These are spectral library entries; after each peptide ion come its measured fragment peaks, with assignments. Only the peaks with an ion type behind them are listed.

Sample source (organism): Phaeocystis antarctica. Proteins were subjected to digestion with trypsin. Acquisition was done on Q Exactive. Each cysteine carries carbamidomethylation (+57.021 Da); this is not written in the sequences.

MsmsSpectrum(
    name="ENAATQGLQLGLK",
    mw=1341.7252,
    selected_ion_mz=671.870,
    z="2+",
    ms2=[(101.071, 23, "imm Q"), (102.055, 33, "a1+"), (129.102, 85, "y1-H2O+"), (130.086, 35, "y1-NH3+"), (147.112, 66, "y1+"), (216.098, 15, "a2+"), (226.082, 79, "b2-H2O+"), (244.092, 62, "b2+"), (260.196, 15, "y2+"), (297.118, 100, "b3-H2O+"), (299.171, 20, "int QGL"), (315.130, 40, "b3+"), (317.217, 39, "y3+"), (368.155, 18, "b4-H2O+"), (430.301, 44, "y4+"), (469.203, 17, "b5-H2O+"), (541.331, 17, "y5-NH3+"), (558.355, 17, "y5+"), (728.469, 72, "y7+"), (839.491, 23, "y8-NH3+"), (856.529, 29, "y8+"), (957.571, 57, "y9+"), (1028.612, 30, "y10+"), (1099.629, 18, "y11+")]
)
Chance of being right: 99%

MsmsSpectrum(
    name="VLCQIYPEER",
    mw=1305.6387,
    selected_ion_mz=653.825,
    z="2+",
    ms2=[(101.071, 70, "imm Q"), (102.055, 23, "imm E"), (133.043, 82, "imm C(cam)"), (136.075, 48, "imm Y"), (158.092, 18, "y1-NH3+"), (175.118, 77, "y1+"), (185.164, 100, "a2+"), (213.159, 43, "b2+"), (304.160, 33, "y2+"), (373.185, 12, "b3+"), (402.180, 21, "int LCQ"), (530.255, 50, "y4+"), (693.316, 57, "y5+"), (760.372, 21, "b6-NH3+"), (806.393, 44, "y6+"), (917.432, 15, "y7-NH3+"), (934.465, 33, "y7+"), (1094.485, 29, "y8+")]
)
Chance of being right: 99%

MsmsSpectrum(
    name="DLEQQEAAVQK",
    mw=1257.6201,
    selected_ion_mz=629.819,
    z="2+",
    ms2=[(101.071, 33, "imm Q"), (102.055, 34, "imm E"), (129.102, 62, "y1-H2O+"), (130.086, 22, "y1-NH3+"), (147.113, 33, "y1+"), (201.123, 100, "a2+"), (229.117, 34, "b2+"), (257.161, 12, "y2-H2O+"), (258.144, 15, "y2-NH3+"), (272.123, 5, "int EAA"), (275.171, 17, "y2+"), (358.159, 6, "b3+"), (445.276, 7, "y4+"), (516.312, 14, "y5+"), (645.347, 5, "y6+"), (1030.503, 6, "y9+")]
)
Chance of being right: 99%

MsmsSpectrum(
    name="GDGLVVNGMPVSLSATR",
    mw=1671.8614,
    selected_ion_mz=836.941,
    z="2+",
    ms2=[(143.118, 4, "int GL-CO"), (171.112, 8, "int GL"), (173.055, 4, "b2+"), (173.091, 6, "int AT"), (175.118, 14, "y1+"), (186.123, 15, "int VN-CO"), (197.129, 5, "int PV"), (214.118, 7, "int VN"), (230.076, 22, "b3+"), (270.179, 5, "int GLV"), (276.163, 3, "y2+"), (315.165, 36, "a4+"), (343.160, 30, "b4+"), (414.234, 20, "a5+"), (434.236, 7, "y4+"), (442.228, 23, "b5+"), (634.353, 15, "y6+"), (830.470, 100, "y8+"), (961.501, 6, "y9+"), (1018.525, 41, "y10+"), (1132.572, 66, "y11+"), (1231.643, 67, "y12+"), (1330.704, 14, "y13+")]
)
Chance of being right: 99%

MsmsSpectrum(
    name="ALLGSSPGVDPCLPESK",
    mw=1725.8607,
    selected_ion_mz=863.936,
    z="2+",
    ms2=[(129.102, 35, "y1-H2O+"), (130.086, 10, "y1-NH3+"), (143.117, 5, "int LG-CO"), (147.113, 25, "y1+"), (157.132, 23, "a2+"), (171.112, 11, "int LG"), (185.128, 48, "b2+"), (227.102, 8, "int PE"), (234.144, 28, "y2+"), (240.133, 8, "int LGS-H2O"), (254.150, 8, "int PGV"), (258.089, 8, "int PC"), (258.143, 6, "int LGS"), (345.174, 6, "y3-H2O+"), (369.174, 30, "int PGVD"), (460.238, 71, "y4+"), (573.320, 8, "y5+"), (599.795, 9, "y11++"), (830.403, 100, "y7+"), (945.426, 12, "y8+"), (1198.577, 60, "y11+"), (1285.602, 12, "y12+"), (1429.645, 12, "y14+")]
)
Chance of being right: 99%